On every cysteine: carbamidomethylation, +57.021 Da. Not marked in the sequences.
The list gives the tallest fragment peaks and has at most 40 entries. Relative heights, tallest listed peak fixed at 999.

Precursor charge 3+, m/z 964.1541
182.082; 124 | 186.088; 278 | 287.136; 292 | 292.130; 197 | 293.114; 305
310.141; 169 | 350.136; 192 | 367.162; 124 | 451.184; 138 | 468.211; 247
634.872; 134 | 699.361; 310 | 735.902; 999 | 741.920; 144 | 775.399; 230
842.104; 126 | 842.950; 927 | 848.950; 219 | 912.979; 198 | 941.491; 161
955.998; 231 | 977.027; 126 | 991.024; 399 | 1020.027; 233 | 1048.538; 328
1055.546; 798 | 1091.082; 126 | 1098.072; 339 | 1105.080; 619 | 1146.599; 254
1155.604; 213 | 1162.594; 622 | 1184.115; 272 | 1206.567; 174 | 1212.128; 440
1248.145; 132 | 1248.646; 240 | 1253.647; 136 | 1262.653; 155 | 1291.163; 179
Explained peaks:
y1 +Y: 182.082
y2 +Q: 310.141
y3 +G: 367.162
y4 +T: 468.211
y11: 1206.567
b13^2: 741.920
b15^2 +SD: 842.950
b17^2 +PE: 955.998
b18^2 +Q: 1020.027
b19^2 +G: 1048.538
b20^2 +V: 1098.072
b21^2 +E: 1162.594
b22^2 +V: 1212.128
b23^2 +T: 1262.653
b24^2 +G: 1291.163
y2-H2O: 292.130
y2-NH3: 293.114
y3-NH3: 350.136
y4-NH3: 451.184
b23-H2O^2: 1253.647
internal QG: 186.088
internal TGQ: 287.136
Proposed peptide: VDPRHRQGPVNLLSDPEQGVEVTGQY
Estimated probability: 0.90
Elemental formula: C124H196N38O42
Calculated mass: 2889.4369 Da
Matched intensity: 52%
Bond coverage: 11 of 25
Protein match: Inter-alpha-trypsin inhibitor heavy chain H4 (ITIH4, Q14624)
Species: Homo sapiens
Measured neutral mass: 2889.440 Da
Specificity: one end was not made by the enzyme
Residues the ladder does not order: V1-L13, S14-D15, P16-E17

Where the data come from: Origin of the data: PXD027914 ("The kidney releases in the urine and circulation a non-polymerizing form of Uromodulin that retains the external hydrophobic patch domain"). The specimen is from Homo sapiens. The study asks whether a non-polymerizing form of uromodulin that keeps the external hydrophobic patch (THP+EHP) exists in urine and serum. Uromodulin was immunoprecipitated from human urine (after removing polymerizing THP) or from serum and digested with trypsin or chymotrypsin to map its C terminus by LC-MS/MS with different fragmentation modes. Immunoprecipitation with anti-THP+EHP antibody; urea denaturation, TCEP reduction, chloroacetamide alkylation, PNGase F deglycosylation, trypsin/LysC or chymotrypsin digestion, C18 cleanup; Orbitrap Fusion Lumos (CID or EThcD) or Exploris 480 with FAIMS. Conditions of this sample: method: Orbitrap Fusion Lumos, chymotrypsin digest, EThcD. Digested with chymotrypsin. Fragmentation was carried out by HCD.